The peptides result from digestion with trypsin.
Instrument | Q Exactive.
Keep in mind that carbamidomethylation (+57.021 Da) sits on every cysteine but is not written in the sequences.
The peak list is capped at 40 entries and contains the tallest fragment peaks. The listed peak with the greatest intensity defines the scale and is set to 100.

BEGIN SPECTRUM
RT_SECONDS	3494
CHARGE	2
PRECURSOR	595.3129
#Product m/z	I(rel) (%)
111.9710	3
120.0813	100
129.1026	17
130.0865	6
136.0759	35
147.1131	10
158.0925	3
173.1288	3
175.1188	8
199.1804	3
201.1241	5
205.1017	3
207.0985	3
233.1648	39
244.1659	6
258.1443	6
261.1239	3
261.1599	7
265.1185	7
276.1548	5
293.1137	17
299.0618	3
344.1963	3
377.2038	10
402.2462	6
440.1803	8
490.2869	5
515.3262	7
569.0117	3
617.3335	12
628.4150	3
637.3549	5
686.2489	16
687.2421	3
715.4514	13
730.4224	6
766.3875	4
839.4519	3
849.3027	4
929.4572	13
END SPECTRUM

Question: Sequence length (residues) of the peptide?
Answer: A total of 9 residues.

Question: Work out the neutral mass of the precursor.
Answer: 1188.611 Da, which is the difference m/z − 1.00728 multiplied by 2.

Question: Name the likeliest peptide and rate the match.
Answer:
- FLYEFLTEK (prob. 99%)

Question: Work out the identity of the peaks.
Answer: 120.0813 is imm. F, 129.1026 is y1-H2O, 130.0865 is y1-NH3, 136.0759 is imm. Y, 147.1131 is y1, 233.1648 is a2, 258.1443 is y2-H2O, 261.1599 is b2, 265.1185 is int YE-CO, 276.1548 is y2, 293.1137 is int YE, 377.2038 is y3, 440.1803 is int YEF, 490.2869 is y4, 637.3549 is y5, 766.3875 is y6, 929.4572 is y7

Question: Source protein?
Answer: Hexokinase (TPE_0072, S5ZRE2, Treponema pedis), residues 405 to 413.

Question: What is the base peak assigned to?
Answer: The peak at m/z 120.0813 belongs to imm. F, i.e. the immonium ion of phenylalanine.